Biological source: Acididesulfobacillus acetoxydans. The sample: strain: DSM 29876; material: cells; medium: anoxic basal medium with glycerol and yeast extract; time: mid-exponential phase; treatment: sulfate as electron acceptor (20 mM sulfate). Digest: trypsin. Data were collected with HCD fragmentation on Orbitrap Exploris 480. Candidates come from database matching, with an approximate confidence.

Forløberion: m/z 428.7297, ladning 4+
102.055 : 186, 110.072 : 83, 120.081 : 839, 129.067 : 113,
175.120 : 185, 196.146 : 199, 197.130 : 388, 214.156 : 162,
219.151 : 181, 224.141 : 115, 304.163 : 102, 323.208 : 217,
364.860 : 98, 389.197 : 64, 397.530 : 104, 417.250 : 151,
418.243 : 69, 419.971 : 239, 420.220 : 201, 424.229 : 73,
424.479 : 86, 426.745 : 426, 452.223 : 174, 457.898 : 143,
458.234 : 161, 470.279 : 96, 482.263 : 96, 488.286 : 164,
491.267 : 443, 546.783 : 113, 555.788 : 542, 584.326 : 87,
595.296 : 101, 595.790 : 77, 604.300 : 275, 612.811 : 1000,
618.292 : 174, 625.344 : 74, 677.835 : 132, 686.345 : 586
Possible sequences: {"QIVFNEEARHALER": "99%"}
Modifications: none
Molecular formula: C74H118N24O23
Error: +5.6 ppm
Explained intensity: 75%
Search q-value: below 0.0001
Source protein: Chaperonin GroEL (groEL, A0A8S0XW11)
Protein's organism: Acididesulfobacillus acetoxydans
Neutral mass: 1710.890 Da
Assigned peaks:
612.811 b10(2+)
120.081 F immonium
686.345 y11(2+)
555.788 y9(2+)
491.267 y8(2+)
426.745 y7(2+)
604.300 b10-17(2+)
323.208 b3-18
102.055 E immonium
175.120 y1
488.286 b4
214.156 a2
458.234 y11(3+) iso1
417.250 y3
457.898 y11(3+)
677.835 y11-17(2+)
224.141 b2-18
546.783 y9-18(2+)
304.163 y2
482.263 y8-18(2+)
470.279 b4-18
584.326 b5-18
424.479 parent-18(4+) iso1
110.072 H immonium
625.344 y5
424.229 parent-18(4+)